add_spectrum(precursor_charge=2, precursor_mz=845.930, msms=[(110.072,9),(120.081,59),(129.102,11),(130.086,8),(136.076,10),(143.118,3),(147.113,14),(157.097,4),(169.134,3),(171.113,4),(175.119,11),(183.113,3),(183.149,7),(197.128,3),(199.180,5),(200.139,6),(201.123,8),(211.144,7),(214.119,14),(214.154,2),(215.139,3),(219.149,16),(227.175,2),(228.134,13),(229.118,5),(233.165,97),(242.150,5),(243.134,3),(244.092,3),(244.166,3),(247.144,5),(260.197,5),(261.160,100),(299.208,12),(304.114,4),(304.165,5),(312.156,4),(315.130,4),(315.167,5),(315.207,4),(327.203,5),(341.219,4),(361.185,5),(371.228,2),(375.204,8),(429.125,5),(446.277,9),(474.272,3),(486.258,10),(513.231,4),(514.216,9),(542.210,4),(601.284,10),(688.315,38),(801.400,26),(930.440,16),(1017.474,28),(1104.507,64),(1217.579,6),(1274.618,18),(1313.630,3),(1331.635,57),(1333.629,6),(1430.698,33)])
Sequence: IFVGGLSSEISDD[-18.0106]EIK (confidence 65%) or IFVGGLSSEISDDE[-18.0106]IK (confidence 20%) or IFVGGLSSEISD[-18.0106]DEIK (confidence 5%)
Positional isomers that this scan does not fully resolve.
Precursor neutral mass: 1689.845 Da
Peak assignments under the best match: 147.113: y1, 260.197: y2, 486.258: y4, 601.284: y5, 688.315: y6, 801.400: y7, 930.440: y8, 1017.474: y9, 1104.507: y10, 1274.618: y12, 1331.635: y13, 1430.698: y14, 261.160: b2, 474.272: b5, 129.102: y1-H2O, 130.086: y1-NH3, 371.228: y3-H2O, 1313.630: y13-H2O, 233.165: a2, 446.277: a5, 143.118: int(GL-CO), 157.097: int(VG), 171.113: int(GL), 183.113: int(LS-H2O), 201.123: int(LS), 214.119: int(VGG), 215.139: int(EI-CO), 219.149: int(FV-CO), 228.134: int(GGL), 243.134: int(EI), 247.144: int(FV), 304.114: int(SSE), 304.165: int(FVG), 315.167: int(GGLS), 327.203: int(VGGL), 361.185: int(FVGG), 429.125: int(SDD[-18.0106]E), 120.081: F immonium

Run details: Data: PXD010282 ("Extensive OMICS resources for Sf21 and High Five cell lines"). Species listed for the study: Spodoptera frugiperda and Trichoplusia ni. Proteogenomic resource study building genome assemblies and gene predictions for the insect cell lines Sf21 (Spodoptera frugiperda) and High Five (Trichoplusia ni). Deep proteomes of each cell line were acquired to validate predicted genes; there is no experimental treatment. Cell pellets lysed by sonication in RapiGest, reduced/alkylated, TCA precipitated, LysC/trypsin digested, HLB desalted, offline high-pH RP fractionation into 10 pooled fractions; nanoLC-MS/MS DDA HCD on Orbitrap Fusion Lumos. The digesting enzyme was trypsin. These are deconvoluted peaks, so an ion of higher charge, the precursor included, can appear at its 1+ m/z.